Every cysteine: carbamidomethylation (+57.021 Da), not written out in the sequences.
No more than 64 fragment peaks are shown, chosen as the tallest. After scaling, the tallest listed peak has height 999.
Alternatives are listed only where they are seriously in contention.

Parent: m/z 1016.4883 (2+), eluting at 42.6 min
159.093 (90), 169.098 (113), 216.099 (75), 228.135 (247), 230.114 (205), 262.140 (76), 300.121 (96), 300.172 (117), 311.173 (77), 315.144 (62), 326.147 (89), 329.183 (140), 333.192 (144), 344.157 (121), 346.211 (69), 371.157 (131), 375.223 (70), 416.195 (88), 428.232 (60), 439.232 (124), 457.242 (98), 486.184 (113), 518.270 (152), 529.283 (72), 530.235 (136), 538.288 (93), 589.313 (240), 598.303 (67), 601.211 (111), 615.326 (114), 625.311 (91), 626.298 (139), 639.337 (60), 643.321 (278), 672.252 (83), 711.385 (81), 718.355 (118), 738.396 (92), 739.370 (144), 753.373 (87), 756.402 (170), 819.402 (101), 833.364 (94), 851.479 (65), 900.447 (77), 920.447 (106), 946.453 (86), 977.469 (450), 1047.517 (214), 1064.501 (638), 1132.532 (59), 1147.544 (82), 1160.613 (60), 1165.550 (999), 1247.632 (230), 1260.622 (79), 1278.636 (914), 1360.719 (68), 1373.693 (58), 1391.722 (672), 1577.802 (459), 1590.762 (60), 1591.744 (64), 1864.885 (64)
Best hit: APSDADDISIFFNTYLDK
P(correct): 0.99
Competing matches: n/a
Calculated monoisotopic mass: 2030.9473 Da | Error: +7.3 ppm | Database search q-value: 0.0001 | Observed mass: 2030.962 Da
Ion assignments: 262.140 -> y2, 375.223 -> y3, 538.288 -> y4, 639.337 -> y5, 753.373 -> y6, 900.447 -> y7, 1047.517 -> y8, 1160.613 -> y9, 1247.632 -> y10, 1360.719 -> y11, 1590.762 -> y13, 169.098 -> b2, 371.157 -> b4, 672.252 -> b7, 1132.532 -> b11, 228.135 -> a3

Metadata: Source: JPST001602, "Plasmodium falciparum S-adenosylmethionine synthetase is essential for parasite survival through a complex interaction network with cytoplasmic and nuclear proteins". Sample conditions: organism: Plasmodium falciparum; strain: NF54; extract: streptavidin pull-down of biotinylated proteins; method: nanoLC-MS/MS Orbitrap Exploris 480 DDA positive mode. Enzymatic digestion was performed using trypsin. Fragmentation: HCD.